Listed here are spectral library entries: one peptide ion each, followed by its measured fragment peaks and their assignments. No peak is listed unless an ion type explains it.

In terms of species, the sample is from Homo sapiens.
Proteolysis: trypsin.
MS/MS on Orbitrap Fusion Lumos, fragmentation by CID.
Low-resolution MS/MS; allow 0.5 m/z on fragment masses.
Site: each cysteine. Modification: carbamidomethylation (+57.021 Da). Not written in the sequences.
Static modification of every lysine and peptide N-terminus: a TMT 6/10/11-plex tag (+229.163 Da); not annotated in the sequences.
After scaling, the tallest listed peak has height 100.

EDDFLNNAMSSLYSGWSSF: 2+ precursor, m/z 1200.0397
670.23	66	y6
671.23	21	y6 isotope
736.36	17	b4
833.38	94	y7
834.33	38	y7 isotope
849.43	40	b5
850.38	23	b5 isotope
946.46	25	b6-NH3 or y8
963.38	36	b6
1033.53	48	y9
1034.48	26	y9 isotope
1077.45	38	b7
1120.53	71	y10
1148.52	58	b8
1251.49	30	y11
1279.54	100	b9
1366.57	46	b10
1436.59	19	y13
1453.54	30	b11
1454.68	25	b11 isotope
1566.70	78	b12
1729.75	49	b13
Chance of being right: 99%